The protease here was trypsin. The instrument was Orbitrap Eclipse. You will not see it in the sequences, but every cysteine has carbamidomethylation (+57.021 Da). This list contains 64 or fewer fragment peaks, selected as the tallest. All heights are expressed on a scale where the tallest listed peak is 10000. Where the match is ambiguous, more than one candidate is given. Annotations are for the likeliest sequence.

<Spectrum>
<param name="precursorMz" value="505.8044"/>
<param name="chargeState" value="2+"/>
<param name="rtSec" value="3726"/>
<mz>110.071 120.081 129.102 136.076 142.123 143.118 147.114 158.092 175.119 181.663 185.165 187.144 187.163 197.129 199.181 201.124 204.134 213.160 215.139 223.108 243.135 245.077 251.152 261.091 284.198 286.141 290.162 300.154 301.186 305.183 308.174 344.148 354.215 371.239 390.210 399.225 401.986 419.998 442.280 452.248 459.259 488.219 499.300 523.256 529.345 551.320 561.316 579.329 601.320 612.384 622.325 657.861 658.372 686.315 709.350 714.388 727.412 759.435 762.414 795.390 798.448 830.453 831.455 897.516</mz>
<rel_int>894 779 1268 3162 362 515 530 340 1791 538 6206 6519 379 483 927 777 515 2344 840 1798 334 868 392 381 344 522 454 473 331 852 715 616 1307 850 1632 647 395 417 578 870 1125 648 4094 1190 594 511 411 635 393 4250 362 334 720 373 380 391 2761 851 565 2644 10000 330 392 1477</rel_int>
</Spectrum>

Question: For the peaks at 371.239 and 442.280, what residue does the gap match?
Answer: Observed 71.041, residue mass 71.037, matched to alanine (A).

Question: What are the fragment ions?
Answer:
y1 175.119
y3 371.239
y4 442.280
y5 499.300
y6 612.384
y7 727.412
y8 798.448
y9 897.516
b2 213.160
b3 284.198
b4 399.225
y1-NH3 158.092
y3-NH3 354.215
b6-H2O 551.320
a2 185.165
int(PV) 197.129
int(VAD) 286.141
int(ADL) 300.154

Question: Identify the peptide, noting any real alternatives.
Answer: IVADLGAPVR
Probability correct: 99%
Probably mixed in: GIHISAYSYASM[+15.9949]AK, 3+, precursor 505.58. Ions: y1 147.114, b3 308.174, y5 523.256, b6 579.329, y6 686.315